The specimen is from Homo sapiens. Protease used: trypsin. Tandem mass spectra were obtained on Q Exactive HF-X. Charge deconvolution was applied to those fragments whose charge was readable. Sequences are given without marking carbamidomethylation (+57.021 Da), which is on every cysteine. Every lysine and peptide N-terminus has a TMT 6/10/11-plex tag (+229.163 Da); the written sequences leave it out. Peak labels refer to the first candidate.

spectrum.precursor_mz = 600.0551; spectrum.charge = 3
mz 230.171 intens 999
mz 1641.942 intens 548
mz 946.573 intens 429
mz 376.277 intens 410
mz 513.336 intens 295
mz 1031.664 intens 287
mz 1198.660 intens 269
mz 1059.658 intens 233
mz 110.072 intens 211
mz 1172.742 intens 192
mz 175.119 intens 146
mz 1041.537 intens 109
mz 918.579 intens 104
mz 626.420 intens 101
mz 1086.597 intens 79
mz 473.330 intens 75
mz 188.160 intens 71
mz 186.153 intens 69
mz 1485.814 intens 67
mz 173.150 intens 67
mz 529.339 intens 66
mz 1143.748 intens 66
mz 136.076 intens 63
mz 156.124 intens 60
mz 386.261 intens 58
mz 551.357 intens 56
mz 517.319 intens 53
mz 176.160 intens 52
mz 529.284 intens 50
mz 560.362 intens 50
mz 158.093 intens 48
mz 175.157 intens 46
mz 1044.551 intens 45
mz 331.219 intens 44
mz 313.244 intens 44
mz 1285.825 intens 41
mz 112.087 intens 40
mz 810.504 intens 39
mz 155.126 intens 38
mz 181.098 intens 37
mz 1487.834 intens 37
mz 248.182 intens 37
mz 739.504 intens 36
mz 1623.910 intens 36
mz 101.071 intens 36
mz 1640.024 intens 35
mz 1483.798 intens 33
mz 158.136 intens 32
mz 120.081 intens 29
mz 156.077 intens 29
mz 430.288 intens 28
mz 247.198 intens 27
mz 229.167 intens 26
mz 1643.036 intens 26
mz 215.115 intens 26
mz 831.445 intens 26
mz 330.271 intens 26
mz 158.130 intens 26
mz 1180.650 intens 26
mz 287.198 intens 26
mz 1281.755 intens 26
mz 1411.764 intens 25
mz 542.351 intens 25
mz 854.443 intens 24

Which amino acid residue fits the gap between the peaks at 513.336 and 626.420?
A difference of 113.084 is observed; it matches leucine or isoleucine (L/I), residue mass 113.084.

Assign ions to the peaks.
{"y1+ +K": 376.277, "y2+ +H": 513.336, "y3+ +L": 626.420, "y4+ +L": 739.504, "b1+ +T": 331.219, "b5+": 946.573, "b6+ +I": 1059.658, "b7+ +L": 1172.742, "b8+ +L": 1285.825, "a5+": 918.579, "a6+": 1031.664, "imm. H": 110.072, "whole tag": 230.171}

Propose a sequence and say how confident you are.
TKSGNILLHK [99%]

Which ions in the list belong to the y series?
y1, y2, y3 and y4.